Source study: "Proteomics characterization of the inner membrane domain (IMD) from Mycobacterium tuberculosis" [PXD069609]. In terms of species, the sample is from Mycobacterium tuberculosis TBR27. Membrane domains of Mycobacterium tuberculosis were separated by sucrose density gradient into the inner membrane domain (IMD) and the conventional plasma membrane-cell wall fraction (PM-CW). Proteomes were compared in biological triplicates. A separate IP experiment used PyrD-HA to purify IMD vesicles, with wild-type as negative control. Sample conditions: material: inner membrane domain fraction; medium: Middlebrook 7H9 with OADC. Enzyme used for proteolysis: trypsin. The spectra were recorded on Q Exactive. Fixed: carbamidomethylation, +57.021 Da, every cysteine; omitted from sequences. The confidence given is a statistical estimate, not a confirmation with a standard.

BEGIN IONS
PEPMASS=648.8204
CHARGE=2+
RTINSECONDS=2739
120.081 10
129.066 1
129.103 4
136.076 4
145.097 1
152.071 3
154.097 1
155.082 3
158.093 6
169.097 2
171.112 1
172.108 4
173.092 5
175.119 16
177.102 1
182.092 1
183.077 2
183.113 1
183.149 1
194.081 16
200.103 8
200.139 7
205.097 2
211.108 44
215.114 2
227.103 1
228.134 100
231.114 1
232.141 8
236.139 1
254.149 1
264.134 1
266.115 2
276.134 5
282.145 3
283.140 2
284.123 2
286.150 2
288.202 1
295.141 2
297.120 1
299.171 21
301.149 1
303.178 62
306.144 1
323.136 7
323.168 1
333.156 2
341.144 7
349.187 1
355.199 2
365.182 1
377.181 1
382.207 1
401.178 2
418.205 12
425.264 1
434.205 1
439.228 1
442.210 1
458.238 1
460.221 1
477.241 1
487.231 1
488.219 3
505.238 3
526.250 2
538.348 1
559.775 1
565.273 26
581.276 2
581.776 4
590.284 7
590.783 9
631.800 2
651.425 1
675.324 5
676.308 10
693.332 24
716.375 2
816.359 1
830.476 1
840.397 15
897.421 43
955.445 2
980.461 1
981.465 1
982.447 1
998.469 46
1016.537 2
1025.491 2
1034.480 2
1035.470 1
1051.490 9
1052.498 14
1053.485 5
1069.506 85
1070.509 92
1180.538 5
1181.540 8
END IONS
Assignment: VQATGFQFDAGR
Probability correct: 99%
Calculated monoisotopic mass: 1295.6258 Da
Intensity explained: 84%
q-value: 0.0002
Organism: Mycobacterium tuberculosis
Precursor neutral mass: 1295.626 Da
Order not fixed by the main ion series: V1-Q2
Peak labels:
228.134,b2
1070.509,y10 iso1
1069.506,y10
303.178,y3
998.469,y9
211.108,b2-17
897.421,y8
565.273,y5
693.332,y6
299.171,b3
175.119,y1
840.397,y7
418.205,y4
676.308,y6-17
120.081,imm. F
590.783,y11-18^2 iso1
1051.490,y10-18
232.141,y2
200.103,int(QA)
200.139,a2
590.284,y11-18^2
158.093,y1-17
173.092,int(AT)
276.134,int(FQ)
1180.538,y11-17
675.324,y6-18
172.108,int(QA-28)
155.082,int(AT-18)
282.145,b3-17
286.150,y3-17
283.140,int(QAT-18)
333.156,int(GFQ)
526.250,y10-18^2
205.097,int(GF)
215.114,y2-17
401.178,y4-17
981.465,y9-18 iso1
177.102,int(GF-28)
434.205,int(TGFQ)
980.461,y9-18
145.097,int(AT-28)
377.181,int(ATGF)
306.144,int(TGF)
382.207,b4-18
439.228,b5-18
129.066,int(AG)
301.149,int(QAT)